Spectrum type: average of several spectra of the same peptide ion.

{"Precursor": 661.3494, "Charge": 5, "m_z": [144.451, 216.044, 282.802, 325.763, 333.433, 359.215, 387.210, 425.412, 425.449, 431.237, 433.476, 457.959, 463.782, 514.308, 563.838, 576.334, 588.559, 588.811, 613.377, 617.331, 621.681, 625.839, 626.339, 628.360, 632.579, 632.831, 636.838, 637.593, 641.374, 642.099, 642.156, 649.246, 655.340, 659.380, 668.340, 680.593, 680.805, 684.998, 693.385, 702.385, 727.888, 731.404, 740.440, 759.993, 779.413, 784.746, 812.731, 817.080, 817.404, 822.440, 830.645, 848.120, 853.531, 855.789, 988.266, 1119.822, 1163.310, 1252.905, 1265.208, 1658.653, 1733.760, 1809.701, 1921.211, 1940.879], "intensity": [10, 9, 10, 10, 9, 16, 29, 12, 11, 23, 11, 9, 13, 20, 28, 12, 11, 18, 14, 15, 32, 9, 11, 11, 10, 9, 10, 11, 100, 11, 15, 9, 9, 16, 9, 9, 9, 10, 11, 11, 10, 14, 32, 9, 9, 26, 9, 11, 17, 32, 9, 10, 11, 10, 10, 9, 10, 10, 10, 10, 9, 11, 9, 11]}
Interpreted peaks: 463.78 (y7²⁺) | 563.84 (y9²⁺) | 628.36 (y10²⁺) | 817.40 (y18³⁺) | 431.24 (b3) | 641.37 (b5) | 740.44 (b6) | 853.53 (b7) | 613.38 (a5)
ID: [+144.1021]-NTAPLVIC[+57.0215]SELHK[+144.1021]S[+79.9663]EESIVPRPEGK[+144.1021] (uncertain, 40%); [+144.1021]-NTAPLVIC[+57.0215]S[+79.9663]ELHK[+144.1021]SEESIVPRPEGK[+144.1021] (outside chance, 35%); [+144.1021]-NTAPLVIC[+57.0215]SELHK[+144.1021]SEES[+79.9663]IVPRPEGK[+144.1021] (outside chance, 15%)

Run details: The specimen is from Plasmodium falciparum. Ions fragmented via HCD.